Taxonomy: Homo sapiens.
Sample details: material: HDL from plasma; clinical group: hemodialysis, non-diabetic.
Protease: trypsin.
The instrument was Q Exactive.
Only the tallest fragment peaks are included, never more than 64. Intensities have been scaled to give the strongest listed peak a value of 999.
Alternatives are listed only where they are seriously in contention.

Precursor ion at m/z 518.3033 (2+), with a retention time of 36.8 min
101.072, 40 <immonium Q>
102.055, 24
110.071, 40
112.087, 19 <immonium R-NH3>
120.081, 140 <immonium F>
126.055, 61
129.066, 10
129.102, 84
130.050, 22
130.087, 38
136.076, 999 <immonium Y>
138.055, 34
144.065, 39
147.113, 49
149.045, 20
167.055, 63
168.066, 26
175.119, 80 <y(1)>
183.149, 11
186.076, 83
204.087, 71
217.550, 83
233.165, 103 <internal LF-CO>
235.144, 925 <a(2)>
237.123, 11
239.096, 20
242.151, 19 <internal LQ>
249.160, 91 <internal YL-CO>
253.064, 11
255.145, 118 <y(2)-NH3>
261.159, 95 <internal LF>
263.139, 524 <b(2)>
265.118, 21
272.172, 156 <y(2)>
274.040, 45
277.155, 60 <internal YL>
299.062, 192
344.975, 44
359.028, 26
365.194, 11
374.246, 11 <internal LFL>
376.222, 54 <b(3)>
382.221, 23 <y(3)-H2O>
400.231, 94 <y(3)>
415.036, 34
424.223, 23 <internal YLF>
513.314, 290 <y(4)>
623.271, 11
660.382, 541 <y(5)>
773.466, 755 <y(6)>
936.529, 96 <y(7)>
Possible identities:
* VYLFLQPR, probability 99%
Mods: none | Chemical formula: C51H78N12O11 | Calculated mass: 1034.5913 Da | Precursor error: +0.7 ppm | Intensity explained: 82% | Bonds covered: 7 of 7 | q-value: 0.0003 | Protein: Integrin alpha-IIb (ITGA2B, P08514) | Species: Homo sapiens | Neutral mass: 1034.592 Da